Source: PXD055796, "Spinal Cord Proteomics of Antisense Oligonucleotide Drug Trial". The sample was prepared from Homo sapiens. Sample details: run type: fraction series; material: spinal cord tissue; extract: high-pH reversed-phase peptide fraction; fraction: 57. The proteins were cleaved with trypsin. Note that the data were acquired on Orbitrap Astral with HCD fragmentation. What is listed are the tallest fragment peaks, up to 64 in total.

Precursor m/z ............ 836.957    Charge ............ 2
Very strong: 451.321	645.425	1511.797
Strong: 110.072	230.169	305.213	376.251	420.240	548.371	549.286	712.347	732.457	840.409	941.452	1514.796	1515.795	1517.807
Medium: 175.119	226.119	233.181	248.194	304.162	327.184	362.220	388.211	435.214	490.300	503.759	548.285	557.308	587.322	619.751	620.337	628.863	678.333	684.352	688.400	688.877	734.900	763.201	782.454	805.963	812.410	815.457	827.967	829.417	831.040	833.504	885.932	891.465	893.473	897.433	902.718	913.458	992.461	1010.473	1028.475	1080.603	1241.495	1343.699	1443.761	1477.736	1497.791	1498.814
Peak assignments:
  451.32 y1 +K[+304.2071]
  548.37 y2 +P
  645.43 y3 +P
  732.46 y4 +S
  833.50 y5 +T
  420.24 b1 +[+304.2071]-D
  549.29 b2 +E
  712.35 b3 +Y
  840.41 b4 +Q
  941.45 b5 +T
  1028.48 b6 +S
  1010.47 b6-H2O
  684.35 a3
  812.41 a4
  913.46 a5
  305.21 cleaved tag
Proposed peptide: [+304.2071]-DEYQTSPPK[+304.2071]
How sure: 0.99
Modified residues: a TMTpro tag on the N-terminus and a TMTpro tag on K9
Monoisotopic mass: 1671.8965 Da
Cleavages seen: 8 of 8
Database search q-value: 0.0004
Protein's organism: Homo sapiens